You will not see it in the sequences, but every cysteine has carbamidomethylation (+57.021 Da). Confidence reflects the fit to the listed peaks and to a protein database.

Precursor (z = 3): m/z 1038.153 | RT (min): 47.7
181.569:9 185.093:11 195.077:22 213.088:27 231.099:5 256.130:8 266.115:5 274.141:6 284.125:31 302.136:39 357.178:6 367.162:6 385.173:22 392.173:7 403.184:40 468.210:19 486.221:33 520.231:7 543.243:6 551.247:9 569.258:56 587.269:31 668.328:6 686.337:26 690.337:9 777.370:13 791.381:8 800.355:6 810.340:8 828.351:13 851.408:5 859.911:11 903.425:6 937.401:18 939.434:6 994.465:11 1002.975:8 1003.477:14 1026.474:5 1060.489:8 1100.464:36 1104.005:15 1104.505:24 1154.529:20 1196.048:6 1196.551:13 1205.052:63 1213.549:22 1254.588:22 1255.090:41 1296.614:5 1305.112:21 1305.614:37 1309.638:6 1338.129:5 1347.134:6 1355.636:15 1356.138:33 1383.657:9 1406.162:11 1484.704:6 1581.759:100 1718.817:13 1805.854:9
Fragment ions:
392.173,y_3
520.231,y_4
690.337,y_6
777.370,y_7
937.401,y_8
1100.464,y_9
1213.549,y_10
1383.657,y_11
1484.704,y_12
1581.759,y_13
791.381,y_13^2+
1718.817,y_14
859.911,y_14^2+
1805.854,y_15
903.425,y_15^2+
1002.975,y_17^2+
1060.489,y_18^2+
1104.005,y_19^2+
1154.529,y_20^2+
1205.052,y_21^2+
1254.588,y_22^2+
1305.112,y_23^2+
1355.636,y_24^2+
1406.162,y_25^2+
231.099,b_2
302.136,b_3
403.184,b_4
994.465,y_17-NH3^2+
1196.048,y_21-H2O^2+
1196.551,y_21-NH3^2+
1347.134,y_24-NH3^2+
213.088,b_2-H2O
284.125,b_3-H2O
385.173,b_4-H2O
486.221,b_5-H2O
587.269,b_6-H2O
686.337,b_7-H2O
274.141,a_3
1003.477,y_17^2+ isotope
1104.505,y_19^2+ isotope
1255.090,y_22^2+ isotope
1305.614,y_23^2+ isotope
1356.138,y_24^2+ isotope
Peptide call: (ac)-STATTTVTTSDQASHPTK(ac)IYCSGLQCGR
Confidence: 0.99
Other candidates: none in contention
PTMs: acetylation on the N-terminus and acetylation on K18 | Calculated mass: 3111.4237 Da | Backbone bonds with an ion: 22 of 27 | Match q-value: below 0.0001 | Protein match: Methionine aminopeptidase 1 (MAP1, Q01662) | Location: 2-29 | Measured neutral mass: 3111.437 Da

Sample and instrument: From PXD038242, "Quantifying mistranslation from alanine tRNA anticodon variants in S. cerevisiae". This one is from Saccharomyces cerevisiae. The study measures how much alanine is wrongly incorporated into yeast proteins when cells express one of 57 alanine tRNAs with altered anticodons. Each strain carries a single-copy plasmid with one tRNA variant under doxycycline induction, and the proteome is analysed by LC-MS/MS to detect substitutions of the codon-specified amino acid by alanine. Cleavage enzyme: trypsin. The mass spectrometer used was Orbitrap Eclipse, with HCD as the fragmentation method.